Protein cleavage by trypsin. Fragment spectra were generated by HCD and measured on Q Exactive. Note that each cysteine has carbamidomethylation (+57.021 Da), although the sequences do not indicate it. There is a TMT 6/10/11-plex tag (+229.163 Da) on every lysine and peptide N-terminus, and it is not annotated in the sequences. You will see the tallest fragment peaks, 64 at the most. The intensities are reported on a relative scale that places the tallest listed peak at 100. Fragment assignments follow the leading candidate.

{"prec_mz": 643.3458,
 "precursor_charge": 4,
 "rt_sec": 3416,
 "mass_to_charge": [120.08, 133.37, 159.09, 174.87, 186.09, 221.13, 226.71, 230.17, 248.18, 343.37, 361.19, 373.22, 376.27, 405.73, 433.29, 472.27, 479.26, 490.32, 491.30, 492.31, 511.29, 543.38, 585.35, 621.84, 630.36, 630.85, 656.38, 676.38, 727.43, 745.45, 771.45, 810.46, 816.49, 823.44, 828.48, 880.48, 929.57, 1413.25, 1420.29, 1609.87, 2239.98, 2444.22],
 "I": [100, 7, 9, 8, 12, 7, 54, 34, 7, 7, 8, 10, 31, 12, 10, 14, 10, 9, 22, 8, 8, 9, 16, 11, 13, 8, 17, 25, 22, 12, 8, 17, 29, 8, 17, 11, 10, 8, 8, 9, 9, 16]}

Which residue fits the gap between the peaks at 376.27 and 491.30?
The gap comes to 115.03. The residue that fits is aspartate (D), residue mass 115.03.

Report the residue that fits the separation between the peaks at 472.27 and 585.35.
Taking the difference yields 113.08, in agreement with leucine or isoleucine (L/I), residue mass 113.08.

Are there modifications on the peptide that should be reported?
The answer is no.

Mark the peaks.
y_1+ +K at 376.27, y_2+ +D at 491.30, y_4+ +GQ at 676.38, y_5+ +F at 823.44, y_6+ +G at 880.48, b_2+ +QN at 472.27, b_3+ +L at 585.35, b_4+ +A at 656.38, b_5+ +A at 727.43, b_6+ +T at 828.48, b_6-H2O+ at 810.46, NA internal at 186.09, FVN internal at 361.19, Imm-F at 120.08, whole tag at 230.17, y_2+ M+1 at 492.31

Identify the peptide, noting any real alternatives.
#1 QNLAATFVNAFVNAGFGQDK [secure]